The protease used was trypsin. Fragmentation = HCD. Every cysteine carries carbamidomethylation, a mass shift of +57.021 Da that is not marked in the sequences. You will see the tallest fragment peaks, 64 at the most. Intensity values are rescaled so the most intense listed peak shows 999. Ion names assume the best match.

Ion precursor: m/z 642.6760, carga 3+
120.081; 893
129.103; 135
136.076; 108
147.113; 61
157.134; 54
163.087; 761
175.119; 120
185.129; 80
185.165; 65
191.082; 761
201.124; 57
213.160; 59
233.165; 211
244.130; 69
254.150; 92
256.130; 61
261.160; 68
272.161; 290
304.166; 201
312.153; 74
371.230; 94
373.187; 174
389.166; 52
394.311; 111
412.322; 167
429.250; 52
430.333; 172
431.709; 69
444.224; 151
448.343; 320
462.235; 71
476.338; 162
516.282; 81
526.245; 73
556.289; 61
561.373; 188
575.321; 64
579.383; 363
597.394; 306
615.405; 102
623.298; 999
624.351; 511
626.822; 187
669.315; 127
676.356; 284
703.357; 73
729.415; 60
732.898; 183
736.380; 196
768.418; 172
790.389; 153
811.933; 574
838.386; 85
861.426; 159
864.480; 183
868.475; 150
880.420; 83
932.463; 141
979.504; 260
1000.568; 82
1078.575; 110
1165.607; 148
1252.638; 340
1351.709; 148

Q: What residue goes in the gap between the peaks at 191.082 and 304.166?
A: Subtraction gives 113.084, which matches the residue mass of leucine or isoleucine (L/I) (113.084).

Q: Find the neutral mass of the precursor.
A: Neutral mass = 3 × (m/z − 1.00728) = 1925.006 Da.

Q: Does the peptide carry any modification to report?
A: Yes, this peptide carries carbamylation on the N-terminus.

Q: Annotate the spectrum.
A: y1 +R = 175.119, y4 +YGM = 526.245, y5 +P = 623.298, y5++ = 312.153, y6 +I = 736.380, y7 +K = 864.480, y8 +D = 979.504, y9 +V = 1078.575, y10 +S = 1165.607, y11 +S = 1252.638, y11++ = 626.822, y12 +V = 1351.709, y12++ = 676.356, y13++ +I = 732.898, y14++ +A = 768.418, y15++ +S = 811.933, y16++ +L = 868.475, b1 +[Carbamyl]-F = 191.082, b2 +L = 304.166, b4 +SA = 462.235, b5 +I = 575.321, b3-H2O = 373.187, b4-H2O = 444.224, a1 = 163.087, int. AI-CO = 157.134, int. AI = 185.129, int. IV-CO = 185.165, int. LS = 201.124, int. IV = 213.160, int. DK = 244.130, int. LSA-H2O = 254.150, int. LSA = 272.161, int. SAIV = 371.230, int. SSVD = 389.166, Imm-F = 120.081, Imm-Y = 136.076

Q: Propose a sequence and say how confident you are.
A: [Carbamyl]-FLSAIVSSVDKIPYGMR [99%]

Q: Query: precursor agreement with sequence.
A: Theoretical m/z = 642.6766, thus error = -1.0 ppm.

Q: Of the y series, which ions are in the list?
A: y1, y4, y5, y6, y7, y8, y9, y10, y11, y12, y13, y14, y15 and y16.